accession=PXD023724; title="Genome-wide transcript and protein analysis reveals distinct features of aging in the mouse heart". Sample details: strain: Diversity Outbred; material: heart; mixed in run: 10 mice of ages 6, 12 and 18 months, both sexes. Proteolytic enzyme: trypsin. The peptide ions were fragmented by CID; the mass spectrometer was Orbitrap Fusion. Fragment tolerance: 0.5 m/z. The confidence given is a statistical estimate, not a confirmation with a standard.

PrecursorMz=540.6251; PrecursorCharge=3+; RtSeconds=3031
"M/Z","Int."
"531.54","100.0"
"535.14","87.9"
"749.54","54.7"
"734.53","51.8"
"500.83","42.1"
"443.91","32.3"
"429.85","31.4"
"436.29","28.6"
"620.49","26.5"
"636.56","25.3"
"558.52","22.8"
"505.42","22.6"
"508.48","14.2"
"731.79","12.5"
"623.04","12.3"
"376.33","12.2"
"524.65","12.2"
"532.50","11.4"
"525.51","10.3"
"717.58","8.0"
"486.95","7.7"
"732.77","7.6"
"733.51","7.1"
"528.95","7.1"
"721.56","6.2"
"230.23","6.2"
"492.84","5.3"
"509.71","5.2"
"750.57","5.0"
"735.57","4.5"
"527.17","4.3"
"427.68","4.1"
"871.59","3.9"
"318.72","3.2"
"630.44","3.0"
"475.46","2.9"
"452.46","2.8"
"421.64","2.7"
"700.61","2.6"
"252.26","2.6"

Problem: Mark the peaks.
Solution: 749.54: b_4, 734.53: y_4, 500.83: b_6^2+, 443.91: b_5^2+, 436.29: y_5^2+, 620.49: y_3, 636.56: b_3, 558.52: b_7^2+, 505.42: y_2, 508.48: b_2, 623.04: b_8^2+, 376.33: y_1, 750.57: b_4 isotope, 735.57: y_4 isotope, 871.59: y_5, 630.44: y_8^2+

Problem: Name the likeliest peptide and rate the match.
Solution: [+229.1629]-MFQLHNDEK[+229.1629] - 99%